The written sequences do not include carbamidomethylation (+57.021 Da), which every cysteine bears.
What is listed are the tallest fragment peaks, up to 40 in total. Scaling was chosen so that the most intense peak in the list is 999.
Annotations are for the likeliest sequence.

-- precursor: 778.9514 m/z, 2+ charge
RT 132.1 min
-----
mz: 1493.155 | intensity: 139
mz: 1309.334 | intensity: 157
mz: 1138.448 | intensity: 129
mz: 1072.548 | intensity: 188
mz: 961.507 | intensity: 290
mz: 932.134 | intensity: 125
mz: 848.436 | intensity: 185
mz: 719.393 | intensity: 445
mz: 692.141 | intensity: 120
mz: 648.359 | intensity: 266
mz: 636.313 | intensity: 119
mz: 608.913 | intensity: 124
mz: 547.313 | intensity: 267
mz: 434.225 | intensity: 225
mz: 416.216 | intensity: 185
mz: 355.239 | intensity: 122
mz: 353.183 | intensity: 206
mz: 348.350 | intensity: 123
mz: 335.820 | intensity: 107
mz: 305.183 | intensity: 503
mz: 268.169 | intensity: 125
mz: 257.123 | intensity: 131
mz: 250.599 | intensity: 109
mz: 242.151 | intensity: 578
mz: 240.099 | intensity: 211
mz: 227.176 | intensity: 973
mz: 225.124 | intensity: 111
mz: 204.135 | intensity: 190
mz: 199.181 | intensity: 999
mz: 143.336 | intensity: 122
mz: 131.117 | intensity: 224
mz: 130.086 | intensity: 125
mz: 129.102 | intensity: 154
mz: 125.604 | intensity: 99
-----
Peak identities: y2 +GK = 204.135; y3 +T = 305.183; y4 +E = 434.225; y5 +L = 547.313; y6 +T = 648.359; y7 +A = 719.393; y8 +E = 848.436; b2 +LL = 227.176; y1-H2O = 129.102; y1-NH3 = 130.086; y4-H2O = 416.216; y10-NH3 = 1072.548; a2 = 199.181; internal LQ = 242.151; internal QQ = 257.123
Best match: LLLQQLEATLETGK
Estimated confidence: 99%
Modifications: none
Formula: C69H121N17O23
Calculated mass: 1555.8821 Da
Precursor mass error: +3.9 ppm
Intensity explained: 66%
Cleavages seen: 8 of 13
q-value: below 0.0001

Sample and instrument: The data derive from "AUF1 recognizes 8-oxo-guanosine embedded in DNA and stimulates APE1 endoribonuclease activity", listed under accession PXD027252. Species sampled: Homo sapiens. Proteins were digested with trypsin. The measurements used Q Exactive as the mass spectrometer and HCD for fragmentation.